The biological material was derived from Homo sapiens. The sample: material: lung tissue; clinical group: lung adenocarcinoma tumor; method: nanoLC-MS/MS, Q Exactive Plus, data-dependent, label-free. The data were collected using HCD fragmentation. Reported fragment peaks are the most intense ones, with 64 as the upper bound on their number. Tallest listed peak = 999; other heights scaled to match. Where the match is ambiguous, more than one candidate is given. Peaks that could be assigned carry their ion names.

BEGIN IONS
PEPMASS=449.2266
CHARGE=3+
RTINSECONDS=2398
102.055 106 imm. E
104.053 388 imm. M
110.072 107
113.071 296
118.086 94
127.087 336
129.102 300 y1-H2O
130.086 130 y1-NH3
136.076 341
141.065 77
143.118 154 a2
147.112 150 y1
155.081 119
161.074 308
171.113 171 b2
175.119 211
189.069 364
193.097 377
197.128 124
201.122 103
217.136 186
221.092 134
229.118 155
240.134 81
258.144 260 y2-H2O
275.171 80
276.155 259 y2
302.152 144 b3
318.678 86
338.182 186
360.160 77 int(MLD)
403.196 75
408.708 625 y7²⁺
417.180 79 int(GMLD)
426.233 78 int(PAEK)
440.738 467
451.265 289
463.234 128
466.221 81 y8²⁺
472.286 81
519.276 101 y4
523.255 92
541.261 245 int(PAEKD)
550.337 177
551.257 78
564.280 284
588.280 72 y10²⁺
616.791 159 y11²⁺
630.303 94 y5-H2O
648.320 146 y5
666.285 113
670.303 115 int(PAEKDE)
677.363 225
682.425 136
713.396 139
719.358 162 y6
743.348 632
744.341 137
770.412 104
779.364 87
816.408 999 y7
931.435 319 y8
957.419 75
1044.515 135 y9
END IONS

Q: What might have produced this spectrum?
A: LGMLDPAEKDEK (confidence 99%)

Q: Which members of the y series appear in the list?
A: y1, y2, y4, y5, y6, y7, y8, y9, y10 and y11.

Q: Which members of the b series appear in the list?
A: b2 and b3.

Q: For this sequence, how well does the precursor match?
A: Calc. m/z 449.2271, error -1.1 ppm.

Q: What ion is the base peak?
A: At m/z 816.408 the ion is y7, which denotes the last 7 residues (PAEKDEK), charge 1+.